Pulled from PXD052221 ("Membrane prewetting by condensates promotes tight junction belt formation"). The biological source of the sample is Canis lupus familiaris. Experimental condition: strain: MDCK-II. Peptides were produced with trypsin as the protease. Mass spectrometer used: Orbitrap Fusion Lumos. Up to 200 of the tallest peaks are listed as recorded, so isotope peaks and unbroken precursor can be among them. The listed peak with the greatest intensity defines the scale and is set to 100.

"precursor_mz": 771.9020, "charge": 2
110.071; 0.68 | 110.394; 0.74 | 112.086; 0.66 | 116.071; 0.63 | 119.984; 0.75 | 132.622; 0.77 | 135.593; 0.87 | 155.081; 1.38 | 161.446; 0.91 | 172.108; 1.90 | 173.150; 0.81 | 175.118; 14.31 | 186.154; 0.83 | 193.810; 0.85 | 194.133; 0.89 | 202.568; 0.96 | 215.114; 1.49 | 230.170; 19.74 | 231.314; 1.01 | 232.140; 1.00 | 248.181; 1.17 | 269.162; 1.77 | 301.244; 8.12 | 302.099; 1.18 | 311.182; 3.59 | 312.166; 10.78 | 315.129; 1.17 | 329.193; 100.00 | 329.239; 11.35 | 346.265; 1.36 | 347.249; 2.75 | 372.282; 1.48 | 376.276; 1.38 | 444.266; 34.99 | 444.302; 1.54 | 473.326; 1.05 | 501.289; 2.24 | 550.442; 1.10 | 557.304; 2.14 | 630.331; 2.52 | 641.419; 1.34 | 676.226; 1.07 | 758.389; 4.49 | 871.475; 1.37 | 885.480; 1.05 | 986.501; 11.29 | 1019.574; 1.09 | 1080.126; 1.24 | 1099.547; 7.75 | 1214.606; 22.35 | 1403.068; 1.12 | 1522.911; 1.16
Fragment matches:
| m/z | ion |
|---|---|
| 175.12 | y1 +R |
| 232.14 | y2 +G |
| 329.19 | y3 +P |
| 557.30 | y5 +LD |
| 1099.55 | y10 |
| 329.24 | b1 +[TMT6plex]-V |
| 444.27 | b2 +N[Deamidated] |
| 501.29 | b3 +G |
| 630.33 | b4 +E |
| 758.39 | b5 +Q |
| 871.48 | b6 +L |
| 986.50 | b7 +D |
| 1214.61 | b9 +LD |
| 215.11 | y2-NH3 |
| 311.18 | y3-H2O |
| 312.17 | y3-NH3 |
| 301.24 | a1 |
| 155.08 | internal PG |
| 302.10 | internal N[Deamidated]GE |
| 315.13 | internal GEQ |
| 112.09 | imm(R-NH3) |
| 230.17 | intact tag |
Potential peptides:
1. [TMT6plex]-VN[Deamidated]GEQLDLDPGR | very high, 99%
PTMs: a TMT 6/10/11-plex tag on the N-terminus and deamidation on N2 | Monoisotopic mass: 1541.7888 Da | Matched intensity: 89% | Stretches of unproven order: L8-D9